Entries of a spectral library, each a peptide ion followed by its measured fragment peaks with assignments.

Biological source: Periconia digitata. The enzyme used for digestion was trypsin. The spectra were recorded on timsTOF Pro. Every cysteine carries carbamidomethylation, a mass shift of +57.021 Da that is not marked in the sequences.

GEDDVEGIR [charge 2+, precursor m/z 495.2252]
[302.09] 3 = b3;
[345.22] 8 = y3;
[399.11] 3 = b4-18;
[413.16] 3;
[417.12] 7 = b4;
[424.71] 1;
[432.27] 1;
[453.16] 1;
[456.25] 5 = y4-18;
[470.19] 1;
[471.17] 3;
[474.26] 38 = y4;
[488.19] 5 = a5;
[498.18] 2 = b5-18;
[516.19] 3 = b5;
[531.35] 1;
[573.33] 28 = y5;
[599.23] 2;
[645.23] 2 = b6;
[660.39] 2;
[661.33] 2;
[672.33] 1;
[688.36] 38 = y6;
[704.35] 1;
[760.39] 2;
[771.41] 1;
[785.37] 7 = y7-18;
[789.43] 3;
[803.10] 1;
[803.38] 100 = y7;
[806.30] 1;
[846.39] 1;
[914.42] 2 = y8-18;
[953.45] 4;
[971.44] 4;
[989.50] 2
Reliability: 99%

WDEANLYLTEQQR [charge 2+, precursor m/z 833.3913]
[302.11] 1 = b2;
[354.10] 1;
[414.12] 4;
[428.21] 2 = int(EANL);
[431.15] 4 = b3;
[431.23] 2 = y3;
[486.17] 1;
[502.19] 2 = b4;
[515.24] 1;
[553.22] 1;
[560.28] 7 = y4;
[599.21] 5 = b5-17;
[615.28] 2;
[616.23] 4 = b5;
[636.28] 1;
[661.32] 20 = y5;
[666.26] 1;
[682.83] 1 = y11^2;
[683.33] 2;
[685.29] 2;
[700.29] 2;
[712.29] 7 = b6-17;
[723.32] 1;
[729.31] 12 = b6;
[773.35] 1;
[774.40] 19 = y6;
[804.34] 1;
[824.39] 1 = parent-18^2;
[825.38] 4;
[835.40] 4;
[847.35] 2;
[875.37] 5;
[892.38] 6 = b7;
[920.44] 1 = y7-17;
[937.47] 22 = y7;
[946.45] 1;
[977.47] 2;
[988.45] 2 = b8-17;
[1006.47] 2;
[1035.54] 1;
[1050.55] 8 = y8;
[1088.50] 2 = b9-18;
[1147.54] 1;
[1164.59] 5 = y9;
[1166.59] 2;
[1235.60] 6;
[1364.67] 2 = y11;
[1414.62] 2;
[1420.62] 1;
[1456.62] 1;
[1612.75] 2;
[1631.76] 2;
[1648.74] 19;
[1665.77] 100 = parent
Reliability: 99%

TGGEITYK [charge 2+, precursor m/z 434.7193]
[280.13] 1;
[300.15] 1 = int(GEI);
[310.17] 6 = y2;
[329.18] 3;
[331.20] 2;
[334.18] 2;
[337.11] 2;
[339.59] 2;
[356.19] 2;
[363.62] 2;
[367.20] 3;
[375.19] 3 = y7-18^2;
[383.19] 4;
[395.70] 2;
[405.17] 2;
[411.22] 9 = y3;
[414.18] 2;
[417.20] 2;
[425.72] 3;
[426.42] 2;
[427.19] 3;
[430.22] 2;
[440.21] 5 = b5-18;
[444.23] 1;
[458.22] 3 = b5;
[459.29] 2;
[463.18] 2;
[473.23] 2;
[476.16] 2;
[512.27] 4;
[522.24] 2;
[524.30] 20 = y4;
[530.76] 2;
[535.29] 2;
[541.25] 2 = b6-18;
[543.79] 2;
[561.28] 2;
[564.22] 1;
[573.26] 1;
[591.25] 3;
[600.28] 1;
[624.27] 2;
[626.31] 2;
[627.31] 8;
[629.39] 2;
[645.27] 2;
[653.34] 11 = y5;
[656.30] 2;
[666.32] 3;
[671.34] 2;
[689.26] 3;
[692.34] 4;
[694.36] 2;
[700.38] 1;
[710.37] 53 = y6;
[743.43] 2;
[750.38] 3;
[752.39] 2;
[767.39] 100 = y7;
[778.37] 2;
[868.45] 15;
[1217.55] 2;
[1241.62] 2;
[1531.80] 2
Reliability: 99%

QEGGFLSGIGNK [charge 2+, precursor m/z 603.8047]
[318.17] 4 = y3;
[355.12] 3 = b4-17;
[372.15] 1 = b4;
[431.26] 2 = y4;
[474.19] 7;
[488.28] 6 = y5;
[490.27] 1;
[501.22] 1;
[502.19] 7 = b5-17;
[558.29] 2 = y6-17;
[575.31] 17 = y6;
[586.30] 5;
[589.32] 3;
[615.28] 4 = b6-17;
[672.35] 2;
[684.34] 1;
[688.39] 14 = y7;
[702.34] 6;
[728.44] 1;
[759.35] 2;
[789.44] 3;
[835.46] 1 = y8;
[836.46] 4;
[845.41] 1;
[872.42] 3 = b9-17;
[882.39] 2;
[890.47] 2;
[892.48] 1 = y9;
[893.48] 3;
[922.40] 1;
[945.43] 1;
[949.50] 5 = y10;
[950.51] 17;
[981.47] 2;
[1039.44] 1;
[1043.51] 1;
[1062.52] 1;
[1079.55] 3;
[1106.50] 1;
[1113.57] 2;
[1147.55] 1;
[1172.55] 9;
[1174.50] 3;
[1189.59] 100;
[1208.56] 37
Reliability: 99%